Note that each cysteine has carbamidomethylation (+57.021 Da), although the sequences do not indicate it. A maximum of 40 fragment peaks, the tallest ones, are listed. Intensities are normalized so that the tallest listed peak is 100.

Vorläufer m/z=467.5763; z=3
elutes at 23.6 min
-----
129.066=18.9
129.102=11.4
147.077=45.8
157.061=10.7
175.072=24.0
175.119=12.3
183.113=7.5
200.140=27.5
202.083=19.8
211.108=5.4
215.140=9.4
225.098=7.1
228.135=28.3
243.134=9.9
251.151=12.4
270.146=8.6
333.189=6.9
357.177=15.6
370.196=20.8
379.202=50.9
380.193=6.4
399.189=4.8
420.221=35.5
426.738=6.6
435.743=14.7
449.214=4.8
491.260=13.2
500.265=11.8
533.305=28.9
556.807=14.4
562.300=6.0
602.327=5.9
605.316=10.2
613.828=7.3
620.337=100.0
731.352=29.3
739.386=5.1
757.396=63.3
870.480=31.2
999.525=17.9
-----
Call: SSNLELHSLSTGR
Conf.: confident
Mods: none; Elemental formula: C57H97N19O22; Theoretical neutral mass: 1399.7056 Da; Share of listed intensity explained: 86%; Bonds covered: 10 of 12; From protein: Proteasome subunit beta type-7 (PSMB7, Q99436); Protein positions: 103-115; Stretches of unproven order: T11-G12
Interpreted peaks: 620.34 is y6, 757.40 is y7, 379.20 is y7^2, 147.08 is a2, 420.22 is y4, 870.48 is y8, 533.31 is y5, 228.14 is int. NL, 200.14 is int. NL-CO, 175.07 is b2, 370.20 is y7-H2O^2, 202.08 is int. SN, 999.53 is y9, 357.18 is int. NLE, 435.74 is y8^2, 556.81 is y10^2, 251.15 is int. LH, 175.12 is y1, 500.27 is y9^2, 157.06 is b2-H2O, 605.32 is y11-NH3^2, 243.13 is int. LE, 215.14 is int. LE-CO, 613.83 is y11^2, 225.10 is int. HS, 333.19 is y3, 426.74 is y8-H2O^2, 380.19 is int. ELH, 602.33 is y6-H2O, 739.39 is y7-H2O

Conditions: Organism: Homo sapiens. Sample details: clinical group: histologically normal; time: adult; material: monocytes; extract: basic reversed-phase peptide fractionation; method: basic reversed-phase fractionation, LTQ Orbitrap Elite; fraction: 06. Fragmentation by HCD.